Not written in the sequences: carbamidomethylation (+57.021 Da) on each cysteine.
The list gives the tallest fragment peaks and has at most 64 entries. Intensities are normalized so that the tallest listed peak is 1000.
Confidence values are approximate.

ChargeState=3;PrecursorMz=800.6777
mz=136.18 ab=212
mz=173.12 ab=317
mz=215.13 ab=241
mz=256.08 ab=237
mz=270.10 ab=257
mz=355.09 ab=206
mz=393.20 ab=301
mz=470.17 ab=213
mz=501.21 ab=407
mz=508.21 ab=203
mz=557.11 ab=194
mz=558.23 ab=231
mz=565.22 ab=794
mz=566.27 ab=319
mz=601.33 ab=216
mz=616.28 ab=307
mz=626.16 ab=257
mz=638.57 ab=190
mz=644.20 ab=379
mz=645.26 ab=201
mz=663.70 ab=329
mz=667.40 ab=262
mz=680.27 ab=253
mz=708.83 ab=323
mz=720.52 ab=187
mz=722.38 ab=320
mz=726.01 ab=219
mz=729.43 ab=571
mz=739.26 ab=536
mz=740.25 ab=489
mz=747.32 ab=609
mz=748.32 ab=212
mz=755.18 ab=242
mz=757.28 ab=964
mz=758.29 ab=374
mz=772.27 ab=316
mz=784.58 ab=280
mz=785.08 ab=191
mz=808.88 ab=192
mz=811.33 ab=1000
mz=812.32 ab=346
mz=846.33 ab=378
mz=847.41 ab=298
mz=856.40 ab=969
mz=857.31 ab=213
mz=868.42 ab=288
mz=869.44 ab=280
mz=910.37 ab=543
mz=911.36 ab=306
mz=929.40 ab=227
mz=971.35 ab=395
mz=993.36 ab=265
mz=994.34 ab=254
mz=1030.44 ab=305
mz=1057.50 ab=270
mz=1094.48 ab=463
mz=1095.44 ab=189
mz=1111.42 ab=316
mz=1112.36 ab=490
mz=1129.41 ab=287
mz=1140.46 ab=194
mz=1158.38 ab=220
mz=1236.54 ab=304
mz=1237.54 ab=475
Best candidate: GHDCSSIVDASLTM[Oxidation]VMDGDM[Oxidation]VK - secure
Chemical formula: C95H158N26O38S4
Mass error: -0.0 ppm
Explained intensity: 45%
Backbone bonds with an ion: 15 of 21
Protein's organism: Trichodesmium erythraeum
Measured neutral mass: 2399.011 Da
Order not shown by the fragments: G1-C4, A10-S11, M20-K22
Peak annotations:
y3 +M[Oxidation]VK: 393.20
y4 +D: 508.21
y5 +G: 565.22
y6 +D: 680.27
y7 +M: 811.33
y8 +V: 910.37
y9 +M[Oxidation]: 1057.50
y10 +T: 1158.38
b4: 470.17
b5 +S: 557.11
b6 +S: 644.20
b7 +I: 757.28
b8 +V: 856.40
b9 +D: 971.35
b11 +AS: 1129.41
y10-18: 1140.46
b6-18: 626.16
b7-18: 739.26
y5+i: 566.27
b6+i: 645.26
b7+i: 758.29
y7+i: 812.32
b8+i: 857.31
y8+i: 911.36

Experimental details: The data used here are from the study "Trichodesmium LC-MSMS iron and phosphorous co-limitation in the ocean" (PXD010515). Organism: Trichodesmium erythraeum IMS101. Experimental condition: strain: IMS101. Proteins were digested with trypsin. Which instrument? Orbitrap Fusion. The fragment scans are low resolution (about ±0.5 m/z).